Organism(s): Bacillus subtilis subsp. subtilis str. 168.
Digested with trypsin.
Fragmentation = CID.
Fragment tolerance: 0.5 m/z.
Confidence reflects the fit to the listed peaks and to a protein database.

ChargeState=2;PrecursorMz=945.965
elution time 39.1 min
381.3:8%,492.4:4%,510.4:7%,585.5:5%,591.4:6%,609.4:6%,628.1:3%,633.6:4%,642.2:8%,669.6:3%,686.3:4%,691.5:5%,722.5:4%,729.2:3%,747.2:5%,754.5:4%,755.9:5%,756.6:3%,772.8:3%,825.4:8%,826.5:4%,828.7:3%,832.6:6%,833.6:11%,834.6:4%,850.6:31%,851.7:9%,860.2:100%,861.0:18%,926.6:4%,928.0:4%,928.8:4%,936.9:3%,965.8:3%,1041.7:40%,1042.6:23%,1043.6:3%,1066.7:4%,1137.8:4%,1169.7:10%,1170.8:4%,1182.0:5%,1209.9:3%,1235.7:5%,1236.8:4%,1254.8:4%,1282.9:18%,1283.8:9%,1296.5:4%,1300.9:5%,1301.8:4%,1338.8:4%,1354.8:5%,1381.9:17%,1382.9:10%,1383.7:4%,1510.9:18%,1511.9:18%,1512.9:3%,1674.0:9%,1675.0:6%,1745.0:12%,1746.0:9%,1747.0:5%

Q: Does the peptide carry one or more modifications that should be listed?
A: No, none to report.

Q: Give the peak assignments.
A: y3 +YAK = 381.3, y4 +E = 510.4, y5 +V = 609.4, y6 +I = 722.5, y7 +Q = 850.6, y9 +TD = 1066.7, y10 +A = 1137.8, y11 +Y = 1300.9, y12^2 +R = 729.2, y14^2 +VY = 860.2, b6 = 754.5, b7 +A = 825.4, b8 +T = 926.6, b9 +D = 1041.7, b10 +Q = 1169.7, b11 +I = 1282.9, b12 +V = 1381.9, b13 +E = 1510.9, b14 +Y = 1674.0, b15 +A = 1745.0, y4-H2O = 492.4, y7-H2O = 832.6, y7-NH3 = 833.6, a11 = 1254.8, b7 M+1 = 826.5, y7-NH3 M+1 = 834.6, y7 M+1 = 851.7, b9 M+1 = 1042.6, b10 M+1 = 1170.8, y11 M+1 = 1301.8, b12 M+1 = 1382.9, b13 M+1 = 1511.9, b14 M+1 = 1675.0, b15 M+1 = 1746.0

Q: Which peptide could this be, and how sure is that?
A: {"GDVYRYATDQIVEYAK": 0.99}

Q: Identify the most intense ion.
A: m/z 860.2 is identified as y14^2, representing the last 14 residues (VYRYATDQIVEYAK), charge 2+.

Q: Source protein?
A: Adenine phosphoribosyltransferase (apt, O34443), residues 30 to 45.

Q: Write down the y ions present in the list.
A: y3, y4, y5, y6, y7, y9, y10, y11, y12 and y14.